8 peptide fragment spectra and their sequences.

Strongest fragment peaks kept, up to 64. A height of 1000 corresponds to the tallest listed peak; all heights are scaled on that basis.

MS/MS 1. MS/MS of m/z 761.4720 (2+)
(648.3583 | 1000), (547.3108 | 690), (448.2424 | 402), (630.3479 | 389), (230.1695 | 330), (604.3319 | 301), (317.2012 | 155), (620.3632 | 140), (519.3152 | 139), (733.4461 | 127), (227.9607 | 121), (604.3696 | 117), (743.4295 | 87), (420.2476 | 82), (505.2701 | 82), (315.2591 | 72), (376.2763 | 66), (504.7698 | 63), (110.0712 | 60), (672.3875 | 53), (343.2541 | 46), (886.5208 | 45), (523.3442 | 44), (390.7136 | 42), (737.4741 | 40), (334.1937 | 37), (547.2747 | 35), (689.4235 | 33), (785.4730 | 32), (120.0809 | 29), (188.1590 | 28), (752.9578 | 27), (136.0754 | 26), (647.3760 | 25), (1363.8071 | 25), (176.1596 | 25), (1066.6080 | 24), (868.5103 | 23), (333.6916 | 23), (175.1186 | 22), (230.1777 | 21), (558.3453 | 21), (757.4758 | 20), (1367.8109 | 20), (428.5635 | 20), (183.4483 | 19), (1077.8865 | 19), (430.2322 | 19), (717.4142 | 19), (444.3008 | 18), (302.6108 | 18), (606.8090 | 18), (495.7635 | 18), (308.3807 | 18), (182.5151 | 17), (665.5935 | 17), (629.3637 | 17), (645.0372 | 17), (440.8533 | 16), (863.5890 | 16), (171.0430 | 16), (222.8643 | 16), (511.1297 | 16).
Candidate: [+229.1629]-LTNNITIFK[+229.1629] (probable, 90%)
Marked peaks:
(648.3583 | 1000) "unknown", (547.3108 | 690) "unknown", (448.2424 | 402) "unknown", (630.3479 | 389) "unknown", (230.1695 | 330) "cleaved tag", (604.3319 | 301) "unknown", (317.2012 | 155) "unknown", (620.3632 | 140) "unknown", (519.3152 | 139) "unknown", (733.4461 | 127) "unknown", (227.9607 | 121) "unknown", (604.3696 | 117) "unknown", (743.4295 | 87) "unknown", (420.2476 | 82) "unknown", (505.2701 | 82) "unknown", (315.2591 | 72) "a1", (376.2763 | 66) "y1", (504.7698 | 63) "unknown", (110.0712 | 60) "unknown", (672.3875 | 53) "b4", (343.2541 | 46) "b1", (886.5208 | 45) "b6", (523.3442 | 44) "y2", (390.7136 | 42) "unknown", (737.4741 | 40) "y4", (334.1937 | 37) "unknown", (547.2747 | 35) "unknown", (689.4235 | 33) "unknown", (785.4730 | 32) "b5", (120.0809 | 29) "imm F", (188.1590 | 28) "unknown", (752.9578 | 27) "parent-NH3 2+", (136.0754 | 26) "unknown", (647.3760 | 25) "unknown", (1363.8071 | 25) "unknown", (176.1596 | 25) "unknown", (1066.6080 | 24) "unknown", (868.5103 | 23) "b6-H2O", (333.6916 | 23) "unknown", (175.1186 | 22) "unknown", (230.1777 | 21) "unknown", (558.3453 | 21) "b3", (757.4758 | 20) "a5", (1367.8109 | 20) "unknown", (428.5635 | 20) "unknown", (183.4483 | 19) "unknown", (1077.8865 | 19) "unknown", (430.2322 | 19) "unknown", (717.4142 | 19) "unknown", (444.3008 | 18) "b2", (302.6108 | 18) "unknown", (606.8090 | 18) "unknown", (495.7635 | 18) "unknown", (308.3807 | 18) "unknown", (182.5151 | 17) "unknown", (665.5935 | 17) "unknown", (629.3637 | 17) "unknown", (645.0372 | 17) "unknown", (440.8533 | 16) "unknown", (863.5890 | 16) "unknown", (171.0430 | 16) "unknown", (222.8643 | 16) "unknown", (511.1297 | 16) "unknown".

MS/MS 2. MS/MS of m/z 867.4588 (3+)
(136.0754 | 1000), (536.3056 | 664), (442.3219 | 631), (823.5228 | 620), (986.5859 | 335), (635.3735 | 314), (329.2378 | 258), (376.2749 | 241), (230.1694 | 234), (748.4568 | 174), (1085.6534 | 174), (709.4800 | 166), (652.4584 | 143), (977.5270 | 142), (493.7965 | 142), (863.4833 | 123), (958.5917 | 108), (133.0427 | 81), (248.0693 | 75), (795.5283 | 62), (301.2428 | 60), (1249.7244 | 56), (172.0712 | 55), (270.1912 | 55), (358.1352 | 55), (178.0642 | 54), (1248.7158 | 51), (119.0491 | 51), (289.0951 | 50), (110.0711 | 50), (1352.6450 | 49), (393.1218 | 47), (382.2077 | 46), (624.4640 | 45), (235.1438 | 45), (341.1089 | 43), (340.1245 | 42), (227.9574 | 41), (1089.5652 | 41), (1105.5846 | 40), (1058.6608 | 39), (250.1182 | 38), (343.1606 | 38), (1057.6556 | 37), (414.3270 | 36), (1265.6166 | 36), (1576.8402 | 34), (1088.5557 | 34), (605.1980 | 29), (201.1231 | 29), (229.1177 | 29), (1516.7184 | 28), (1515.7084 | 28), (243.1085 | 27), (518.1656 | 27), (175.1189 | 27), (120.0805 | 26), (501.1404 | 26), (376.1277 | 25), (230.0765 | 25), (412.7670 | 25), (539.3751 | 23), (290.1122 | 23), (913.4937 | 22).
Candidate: [+229.1629]-VIPLGNYVYSC[+57.0215]QNDLVC[+57.0215]K[+229.1629] (confident, 99%)
Marked peaks:
(136.0754 | 1000) "imm Y", (536.3056 | 664) "y2", (442.3219 | 631) "b2", (823.5228 | 620) "b6", (986.5859 | 335) "b7", (635.3735 | 314) "y3", (329.2378 | 258) "b1", (376.2749 | 241) "y1", (230.1694 | 234) "cleaved tag", (748.4568 | 174) "y4", (1085.6534 | 174) "b8", (709.4800 | 166) "b5", (652.4584 | 143) "b4", (977.5270 | 142) "y6", (493.7965 | 142) "unknown", (863.4833 | 123) "y5", (958.5917 | 108) "a7", (133.0427 | 81) "imm C(cam)", (248.0693 | 75) "int SC[+57.0215]", (795.5283 | 62) "a6", (301.2428 | 60) "a1", (1249.7244 | 56) "b9 isotope", (172.0712 | 55) "int GN", (270.1912 | 55) "unknown", (358.1352 | 55) "int QND", (178.0642 | 54) "unknown", (1248.7158 | 51) "b9", (119.0491 | 51) "unknown", (289.0951 | 50) "int C[+57.0215]Q", (110.0711 | 50) "unknown", (1352.6450 | 49) "y9", (393.1218 | 47) "unknown", (382.2077 | 46) "int PLGN", (624.4640 | 45) "a4", (235.1438 | 45) "unknown", (341.1089 | 43) "unknown", (340.1245 | 42) "unknown", (227.9574 | 41) "unknown", (1089.5652 | 41) "y7-NH3 isotope", (1105.5846 | 40) "y7", (1058.6608 | 39) "a8 isotope", (250.1182 | 38) "unknown", (343.1606 | 38) "int NDL", (1057.6556 | 37) "a8", (414.3270 | 36) "a2", (1265.6166 | 36) "y8", (1576.8402 | 34) "unknown", (1088.5557 | 34) "y7-NH3", (605.1980 | 29) "unknown", (201.1231 | 29) "int DL-CO", (229.1177 | 29) "int DL", (1516.7184 | 28) "y10 isotope", (1515.7084 | 28) "y10", (243.1085 | 27) "int QN", (518.1656 | 27) "int C[+57.0215]QND", (175.1189 | 27) "unknown", (120.0805 | 26) "unknown", (501.1404 | 26) "unknown", (376.1277 | 25) "int SC[+57.0215]Q", (230.0765 | 25) "int ND", (412.7670 | 25) "unknown", (539.3751 | 23) "b3", (290.1122 | 23) "unknown", (913.4937 | 22) "unknown".

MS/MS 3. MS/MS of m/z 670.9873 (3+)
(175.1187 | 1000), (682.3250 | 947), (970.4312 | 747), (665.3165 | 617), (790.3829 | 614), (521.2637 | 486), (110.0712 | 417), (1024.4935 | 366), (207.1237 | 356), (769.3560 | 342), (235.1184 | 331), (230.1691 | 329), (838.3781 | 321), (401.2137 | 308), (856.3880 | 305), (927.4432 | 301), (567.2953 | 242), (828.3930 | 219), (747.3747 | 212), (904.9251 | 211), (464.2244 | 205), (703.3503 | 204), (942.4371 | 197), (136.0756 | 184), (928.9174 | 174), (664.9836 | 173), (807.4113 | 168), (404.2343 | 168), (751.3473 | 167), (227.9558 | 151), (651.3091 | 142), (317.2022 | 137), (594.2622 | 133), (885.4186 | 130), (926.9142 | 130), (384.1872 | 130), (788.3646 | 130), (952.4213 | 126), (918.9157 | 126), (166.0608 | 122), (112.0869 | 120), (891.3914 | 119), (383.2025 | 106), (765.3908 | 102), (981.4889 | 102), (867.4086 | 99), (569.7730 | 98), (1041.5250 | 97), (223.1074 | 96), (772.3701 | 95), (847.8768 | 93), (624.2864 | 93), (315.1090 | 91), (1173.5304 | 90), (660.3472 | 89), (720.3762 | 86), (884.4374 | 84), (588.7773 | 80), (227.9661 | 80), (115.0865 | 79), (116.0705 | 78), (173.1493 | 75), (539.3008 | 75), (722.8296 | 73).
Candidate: [+229.1629]-SSYDSSNPHSYRPER (confident, 99%)
Marked peaks:
(175.1187 | 1000) "y1", (682.3250 | 947) "b4", (970.4312 | 747) "b7", (665.3165 | 617) "y11 2+", (790.3829 | 614) "y6-NH3", (521.2637 | 486) "y8 2+", (110.0712 | 417) "imm H", (1024.4935 | 366) "y8-NH3", (207.1237 | 356) "int PH-CO", (769.3560 | 342) "b5", (235.1184 | 331) "int PH", (230.1691 | 329) "cleaved tag", (838.3781 | 321) "b6-H2O", (401.2137 | 308) "y3", (856.3880 | 305) "b6", (927.4432 | 301) "y7-NH3", (567.2953 | 242) "b3", (828.3930 | 219) "a6", (747.3747 | 212) "unknown", (904.9251 | 211) "unknown", (464.2244 | 205) "y7-NH3 2+", (703.3503 | 204) "y5-NH3", (942.4371 | 197) "a7", (136.0756 | 184) "imm Y", (928.9174 | 174) "unknown", (664.9836 | 173) "parent-H2O 3+", (807.4113 | 168) "y6", (404.2343 | 168) "b2", (751.3473 | 167) "b5-H2O", (227.9558 | 151) "unknown", (651.3091 | 142) "unknown", (317.2022 | 137) "b1", (594.2622 | 133) "b9-NH3 2+", (885.4186 | 130) "unknown", (926.9142 | 130) "unknown", (384.1872 | 130) "y3-NH3", (788.3646 | 130) "unknown", (952.4213 | 126) "b7-H2O", (918.9157 | 126) "b14 2+", (166.0608 | 122) "unknown", (112.0869 | 120) "imm R-NH3", (891.3914 | 119) "unknown", (383.2025 | 106) "y3-H2O", (765.3908 | 102) "unknown", (981.4889 | 102) "unknown", (867.4086 | 99) "unknown", (569.7730 | 98) "y9-NH3 2+", (1041.5250 | 97) "y8", (223.1074 | 96) "unknown", (772.3701 | 95) "unknown", (847.8768 | 93) "y14 2+", (624.2864 | 93) "unknown", (315.1090 | 91) "unknown", (1173.5304 | 90) "unknown", (660.3472 | 89) "unknown", (720.3762 | 86) "y5", (884.4374 | 84) "unknown", (588.7773 | 80) "unknown", (227.9661 | 80) "unknown", (115.0865 | 79) "unknown", (116.0705 | 78) "unknown", (173.1493 | 75) "unknown", (539.3008 | 75) "a3", (722.8296 | 73) "y12 2+".

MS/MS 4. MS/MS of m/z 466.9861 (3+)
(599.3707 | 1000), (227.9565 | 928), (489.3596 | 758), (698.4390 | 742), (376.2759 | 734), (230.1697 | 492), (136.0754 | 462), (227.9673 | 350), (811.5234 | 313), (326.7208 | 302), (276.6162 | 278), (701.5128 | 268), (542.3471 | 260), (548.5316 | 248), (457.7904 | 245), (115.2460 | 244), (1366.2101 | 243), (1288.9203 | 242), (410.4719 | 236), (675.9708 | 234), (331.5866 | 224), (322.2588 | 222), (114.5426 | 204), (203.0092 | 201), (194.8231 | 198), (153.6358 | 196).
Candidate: [+229.1629]-VVNGVLVIK[+229.1629] (confident, 99%)
Marked peaks:
(599.3707 | 1000) "b4", (227.9565 | 928) "unknown", (489.3596 | 758) "y2", (698.4390 | 742) "b5", (376.2759 | 734) "y1", (230.1697 | 492) "cleaved tag", (136.0754 | 462) "unknown", (227.9673 | 350) "unknown", (811.5234 | 313) "b6", (326.7208 | 302) "unknown", (276.6162 | 278) "unknown", (701.5128 | 268) "y4", (542.3471 | 260) "b3", (548.5316 | 248) "unknown", (457.7904 | 245) "unknown", (115.2460 | 244) "unknown", (1366.2101 | 243) "unknown", (1288.9203 | 242) "unknown", (410.4719 | 236) "unknown", (675.9708 | 234) "unknown", (331.5866 | 224) "unknown", (322.2588 | 222) "unknown", (114.5426 | 204) "unknown", (203.0092 | 201) "unknown", (194.8231 | 198) "unknown", (153.6358 | 196) "unknown".

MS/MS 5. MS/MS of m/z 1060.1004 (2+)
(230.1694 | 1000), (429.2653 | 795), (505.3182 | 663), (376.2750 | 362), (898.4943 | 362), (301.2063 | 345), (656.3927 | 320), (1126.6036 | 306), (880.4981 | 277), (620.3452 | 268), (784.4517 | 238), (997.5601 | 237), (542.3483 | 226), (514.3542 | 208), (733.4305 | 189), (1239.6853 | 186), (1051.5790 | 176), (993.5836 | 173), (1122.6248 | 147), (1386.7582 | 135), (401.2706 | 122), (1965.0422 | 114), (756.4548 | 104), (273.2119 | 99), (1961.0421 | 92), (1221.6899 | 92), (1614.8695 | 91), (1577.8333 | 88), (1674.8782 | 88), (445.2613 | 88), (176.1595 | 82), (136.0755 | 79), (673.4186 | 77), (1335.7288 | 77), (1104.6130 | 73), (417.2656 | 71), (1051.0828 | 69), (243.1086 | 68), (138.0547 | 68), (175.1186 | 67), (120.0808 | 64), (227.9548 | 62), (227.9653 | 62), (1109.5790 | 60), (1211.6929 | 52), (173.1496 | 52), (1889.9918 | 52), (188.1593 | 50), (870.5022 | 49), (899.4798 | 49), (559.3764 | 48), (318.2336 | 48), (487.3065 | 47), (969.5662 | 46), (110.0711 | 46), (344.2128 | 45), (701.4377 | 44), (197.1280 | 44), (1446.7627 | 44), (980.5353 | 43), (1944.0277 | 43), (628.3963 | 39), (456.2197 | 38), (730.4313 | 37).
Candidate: [+229.1629]-AQINQNVELFIDEK[+229.1629] (probable, 90%)
Marked peaks:
(230.1694 | 1000) "cleaved tag", (429.2653 | 795) "b2", (505.3182 | 663) "y2", (376.2750 | 362) "y1", (898.4943 | 362) "b6", (301.2063 | 345) "b1", (656.3927 | 320) "b4", (1126.6036 | 306) "b8", (880.4981 | 277) "y5", (620.3452 | 268) "y3", (784.4517 | 238) "b5", (997.5601 | 237) "b7", (542.3483 | 226) "b3", (514.3542 | 208) "a3", (733.4305 | 189) "y4", (1239.6853 | 186) "b9", (1051.5790 | 176) "parent-NH3 2+", (993.5836 | 173) "y6", (1122.6248 | 147) "y7", (1386.7582 | 135) "b10", (401.2706 | 122) "a2", (1965.0422 | 114) "unknown", (756.4548 | 104) "a5", (273.2119 | 99) "a1", (1961.0421 | 92) "unknown", (1221.6899 | 92) "y8", (1614.8695 | 91) "b12", (1577.8333 | 88) "y11", (1674.8782 | 88) "unknown", (445.2613 | 88) "unknown", (176.1595 | 82) "unknown", (136.0755 | 79) "unknown", (673.4186 | 77) "unknown", (1335.7288 | 77) "y9", (1104.6130 | 73) "y7-H2O", (417.2656 | 71) "unknown", (1051.0828 | 69) "parent-H2O 2+", (243.1086 | 68) "int NQ", (138.0547 | 68) "unknown", (175.1186 | 67) "unknown", (120.0808 | 64) "imm F", (227.9548 | 62) "unknown", (227.9653 | 62) "unknown", (1109.5790 | 60) "b8-NH3", (1211.6929 | 52) "a9", (173.1496 | 52) "unknown", (1889.9918 | 52) "unknown", (188.1593 | 50) "unknown", (870.5022 | 49) "a6", (899.4798 | 49) "unknown", (559.3764 | 48) "unknown", (318.2336 | 48) "unknown", (487.3065 | 47) "y2-H2O", (969.5662 | 46) "a7", (110.0711 | 46) "unknown", (344.2128 | 45) "unknown", (701.4377 | 44) "unknown", (197.1280 | 44) "unknown", (1446.7627 | 44) "y10-NH3", (980.5353 | 43) "b7-NH3", (1944.0277 | 43) "unknown", (628.3963 | 39) "a4", (456.2197 | 38) "int NQNV", (730.4313 | 37) "unknown".

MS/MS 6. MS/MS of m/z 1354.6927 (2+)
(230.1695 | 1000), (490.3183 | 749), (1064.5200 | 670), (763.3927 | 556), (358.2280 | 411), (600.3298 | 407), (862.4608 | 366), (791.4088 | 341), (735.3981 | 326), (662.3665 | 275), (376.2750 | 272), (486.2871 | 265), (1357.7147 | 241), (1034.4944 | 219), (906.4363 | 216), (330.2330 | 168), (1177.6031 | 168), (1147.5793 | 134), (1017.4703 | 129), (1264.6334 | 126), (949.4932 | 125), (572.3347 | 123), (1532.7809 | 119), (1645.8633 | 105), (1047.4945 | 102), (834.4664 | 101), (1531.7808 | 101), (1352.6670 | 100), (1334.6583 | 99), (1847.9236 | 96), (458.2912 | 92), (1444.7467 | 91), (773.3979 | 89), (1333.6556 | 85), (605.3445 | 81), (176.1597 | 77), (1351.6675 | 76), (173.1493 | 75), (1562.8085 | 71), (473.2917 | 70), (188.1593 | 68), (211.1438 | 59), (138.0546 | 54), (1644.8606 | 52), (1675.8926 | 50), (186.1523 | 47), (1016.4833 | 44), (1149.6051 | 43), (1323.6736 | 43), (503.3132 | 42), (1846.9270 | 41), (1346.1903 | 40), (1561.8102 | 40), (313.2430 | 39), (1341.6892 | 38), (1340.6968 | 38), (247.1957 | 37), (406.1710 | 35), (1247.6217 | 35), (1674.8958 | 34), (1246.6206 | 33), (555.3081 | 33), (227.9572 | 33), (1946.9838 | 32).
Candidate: [+229.1629]-QQNYVSDISSPLIQDEGDNK[+229.1629] (confident, 99%)
Marked peaks:
(230.1695 | 1000) "cleaved tag", (490.3183 | 749) "y2", (1064.5200 | 670) "b7", (763.3927 | 556) "b4", (358.2280 | 411) "b1", (600.3298 | 407) "b3", (862.4608 | 366) "b5", (791.4088 | 341) "y5", (735.3981 | 326) "a4", (662.3665 | 275) "y4", (376.2750 | 272) "y1", (486.2871 | 265) "b2", (1357.7147 | 241) "y10", (1034.4944 | 219) "y7", (906.4363 | 216) "y6", (330.2330 | 168) "a1", (1177.6031 | 168) "b8", (1147.5793 | 134) "y8", (1017.4703 | 129) "y7-NH3", (1264.6334 | 126) "b9", (949.4932 | 125) "b6", (572.3347 | 123) "a3", (1532.7809 | 119) "y12 isotope", (1645.8633 | 105) "unknown", (1047.4945 | 102) "b7-NH3", (834.4664 | 101) "a5", (1531.7808 | 101) "y12", (1352.6670 | 100) "b10 isotope", (1334.6583 | 99) "b10-H2O isotope", (1847.9236 | 96) "unknown", (458.2912 | 92) "a2", (1444.7467 | 91) "y11", (773.3979 | 89) "y5-H2O", (1333.6556 | 85) "b10-H2O", (605.3445 | 81) "y3", (176.1597 | 77) "unknown", (1351.6675 | 76) "b10", (173.1493 | 75) "unknown", (1562.8085 | 71) "b12 isotope", (473.2917 | 70) "y2-NH3", (188.1593 | 68) "unknown", (211.1438 | 59) "int PL", (138.0546 | 54) "unknown", (1644.8606 | 52) "y13", (1675.8926 | 50) "b13 isotope", (186.1523 | 47) "unknown", (1016.4833 | 44) "y7-H2O", (1149.6051 | 43) "a8", (1323.6736 | 43) "a10", (503.3132 | 42) "unknown", (1846.9270 | 41) "y15", (1346.1903 | 40) "parent-NH3 2+", (1561.8102 | 40) "b12", (313.2430 | 39) "unknown", (1341.6892 | 38) "y10-NH3 isotope", (1340.6968 | 38) "y10-NH3", (247.1957 | 37) "unknown", (406.1710 | 35) "int QNY", (1247.6217 | 35) "b9-H2O isotope", (1674.8958 | 34) "b13", (1246.6206 | 33) "b9-H2O", (555.3081 | 33) "unknown", (227.9572 | 33) "unknown", (1946.9838 | 32) "unknown".

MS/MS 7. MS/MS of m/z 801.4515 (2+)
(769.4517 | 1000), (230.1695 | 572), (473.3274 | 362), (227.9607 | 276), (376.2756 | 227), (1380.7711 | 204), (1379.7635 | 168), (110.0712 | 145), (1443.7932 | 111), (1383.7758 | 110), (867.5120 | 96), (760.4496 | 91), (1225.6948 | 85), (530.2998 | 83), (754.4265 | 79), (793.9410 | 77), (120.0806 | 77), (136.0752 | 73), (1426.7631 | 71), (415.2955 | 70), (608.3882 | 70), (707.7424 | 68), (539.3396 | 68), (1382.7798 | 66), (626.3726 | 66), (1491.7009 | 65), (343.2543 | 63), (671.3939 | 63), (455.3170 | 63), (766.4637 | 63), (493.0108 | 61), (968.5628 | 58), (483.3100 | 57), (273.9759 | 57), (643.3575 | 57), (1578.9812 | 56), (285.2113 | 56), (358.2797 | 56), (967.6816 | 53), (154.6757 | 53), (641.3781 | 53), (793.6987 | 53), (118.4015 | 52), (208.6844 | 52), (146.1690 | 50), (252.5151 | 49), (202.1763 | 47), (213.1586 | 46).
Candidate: [+229.1629]-M[+15.9949]GISTLQSYK[+229.1629] (probable, 90%)
Marked peaks:
(769.4517 | 1000) "parent-CH4SO 2+", (230.1695 | 572) "cleaved tag", (473.3274 | 362) "unknown", (227.9607 | 276) "unknown", (376.2756 | 227) "y1", (1380.7711 | 204) "unknown", (1379.7635 | 168) "unknown", (110.0712 | 145) "unknown", (1443.7932 | 111) "unknown", (1383.7758 | 110) "unknown", (867.5120 | 96) "y5", (760.4496 | 91) "unknown", (1225.6948 | 85) "y9", (530.2998 | 83) "unknown", (754.4265 | 79) "y4", (793.9410 | 77) "unknown", (120.0806 | 77) "unknown", (136.0752 | 73) "imm Y", (1426.7631 | 71) "unknown", (415.2955 | 70) "unknown", (608.3882 | 70) "unknown", (707.7424 | 68) "unknown", (539.3396 | 68) "y2", (1382.7798 | 66) "unknown", (626.3726 | 66) "y3", (1491.7009 | 65) "unknown", (343.2543 | 63) "unknown", (671.3939 | 63) "b5-CH4SO", (455.3170 | 63) "unknown", (766.4637 | 63) "unknown", (493.0108 | 61) "unknown", (968.5628 | 58) "y6", (483.3100 | 57) "b3-CH4SO", (273.9759 | 57) "unknown", (643.3575 | 57) "unknown", (1578.9812 | 56) "unknown", (285.2113 | 56) "unknown", (358.2797 | 56) "unknown", (967.6816 | 53) "unknown", (154.6757 | 53) "unknown", (641.3781 | 53) "unknown", (793.6987 | 53) "unknown", (118.4015 | 52) "unknown", (208.6844 | 52) "unknown", (146.1690 | 50) "unknown", (252.5151 | 49) "unknown", (202.1763 | 47) "unknown", (213.1586 | 46) "unknown".

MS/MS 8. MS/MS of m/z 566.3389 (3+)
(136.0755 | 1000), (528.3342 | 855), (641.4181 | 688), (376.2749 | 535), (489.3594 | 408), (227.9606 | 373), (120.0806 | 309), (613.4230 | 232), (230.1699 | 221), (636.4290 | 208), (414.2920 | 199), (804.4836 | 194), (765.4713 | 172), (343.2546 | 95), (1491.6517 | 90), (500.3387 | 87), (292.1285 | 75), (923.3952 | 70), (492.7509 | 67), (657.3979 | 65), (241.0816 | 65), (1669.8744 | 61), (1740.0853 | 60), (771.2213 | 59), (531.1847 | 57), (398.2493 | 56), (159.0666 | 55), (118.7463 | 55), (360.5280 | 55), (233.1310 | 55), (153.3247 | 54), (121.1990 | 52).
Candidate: [+229.1629]-LANLYQEFIK[+229.1629] (confident, 99%)
Marked peaks:
(136.0755 | 1000) "imm Y", (528.3342 | 855) "b3", (641.4181 | 688) "b4", (376.2749 | 535) "y1", (489.3594 | 408) "y2", (227.9606 | 373) "unknown", (120.0806 | 309) "imm F", (613.4230 | 232) "a4", (230.1699 | 221) "cleaved tag", (636.4290 | 208) "y3", (414.2920 | 199) "b2", (804.4836 | 194) "b5", (765.4713 | 172) "y4", (343.2546 | 95) "b1", (1491.6517 | 90) "unknown", (500.3387 | 87) "a3", (292.1285 | 75) "int YQ", (923.3952 | 70) "unknown", (492.7509 | 67) "unknown", (657.3979 | 65) "unknown", (241.0816 | 65) "unknown", (1669.8744 | 61) "unknown", (1740.0853 | 60) "unknown", (771.2213 | 59) "unknown", (531.1847 | 57) "unknown", (398.2493 | 56) "unknown", (159.0666 | 55) "unknown", (118.7463 | 55) "unknown", (360.5280 | 55) "unknown", (233.1310 | 55) "unknown", (153.3247 | 54) "unknown", (121.1990 | 52) "unknown".

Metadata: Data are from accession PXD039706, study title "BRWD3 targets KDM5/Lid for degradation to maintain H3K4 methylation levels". Sample organism: Drosophila melanogaster. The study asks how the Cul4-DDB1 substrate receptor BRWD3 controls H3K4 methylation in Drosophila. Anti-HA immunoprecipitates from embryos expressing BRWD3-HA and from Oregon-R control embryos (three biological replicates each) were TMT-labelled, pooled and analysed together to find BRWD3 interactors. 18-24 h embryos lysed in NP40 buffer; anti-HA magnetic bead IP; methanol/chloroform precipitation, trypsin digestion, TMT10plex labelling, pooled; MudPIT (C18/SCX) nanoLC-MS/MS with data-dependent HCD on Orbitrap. Proteins were subjected to digestion with trypsin. Run on Orbitrap Fusion, fragmented with HCD.